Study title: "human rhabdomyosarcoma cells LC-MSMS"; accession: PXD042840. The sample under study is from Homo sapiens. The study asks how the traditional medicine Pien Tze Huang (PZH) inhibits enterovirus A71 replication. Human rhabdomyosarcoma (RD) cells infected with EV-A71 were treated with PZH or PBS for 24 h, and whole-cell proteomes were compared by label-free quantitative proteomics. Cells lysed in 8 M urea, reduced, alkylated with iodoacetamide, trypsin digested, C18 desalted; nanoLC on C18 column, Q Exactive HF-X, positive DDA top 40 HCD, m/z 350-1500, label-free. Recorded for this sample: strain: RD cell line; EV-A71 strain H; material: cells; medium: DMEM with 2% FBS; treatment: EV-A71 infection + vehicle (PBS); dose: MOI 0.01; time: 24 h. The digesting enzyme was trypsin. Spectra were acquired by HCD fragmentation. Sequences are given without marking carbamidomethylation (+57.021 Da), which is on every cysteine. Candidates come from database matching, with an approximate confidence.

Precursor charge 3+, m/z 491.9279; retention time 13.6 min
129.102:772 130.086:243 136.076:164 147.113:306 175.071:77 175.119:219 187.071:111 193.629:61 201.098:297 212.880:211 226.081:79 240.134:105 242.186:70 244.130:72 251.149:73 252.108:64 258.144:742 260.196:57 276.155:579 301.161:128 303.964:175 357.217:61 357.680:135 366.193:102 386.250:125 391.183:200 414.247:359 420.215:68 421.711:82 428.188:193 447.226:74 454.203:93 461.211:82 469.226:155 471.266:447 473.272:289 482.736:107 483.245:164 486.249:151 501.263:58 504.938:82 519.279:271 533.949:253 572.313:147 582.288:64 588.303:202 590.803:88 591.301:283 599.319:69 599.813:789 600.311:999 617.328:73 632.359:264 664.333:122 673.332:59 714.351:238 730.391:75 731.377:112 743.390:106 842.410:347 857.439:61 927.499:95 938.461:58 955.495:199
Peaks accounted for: y1 +K at 147.113; y2 +E at 276.155; y3 +D at 391.183; y4 +K at 519.279; y5 +I at 632.359; b3 +RGS at 301.161; b4 +I at 414.247; b5 +G at 471.266; b6 +E at 600.311; b7 +N at 714.351; b7(2+) at 357.680; b8 +Q at 842.410; b8(2+) at 421.711; b9 +I at 955.495; b11(2+) +KD at 599.813; b12(2+) +E at 664.333; y1-H2O at 129.102; y1-NH3 at 130.086; y2-H2O at 258.144; y4-H2O at 501.263; y6-NH3 at 743.390; y7-NH3 at 857.439; b9-NH3 at 938.461; b11-H2O(2+) at 590.803; b11-NH3(2+) at 591.301; a4 at 386.250; a6 at 572.313; a9 at 927.499; p-NH3(3+) at 486.249; internal GE at 187.071; internal IK at 242.186; internal KD at 244.130
Plausible peptides:
#1 RGSIGENQIKDEK, very strong, 99%
Modified residues: none | Molecular formula: C60H104N20O23 | Calculated mass: 1472.7583 Da | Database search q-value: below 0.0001 | Source protein: Isoform 4 of Caldesmon (CALD1, Q05682-4) | Position in protein: 200-212 | Taxon: Homo sapiens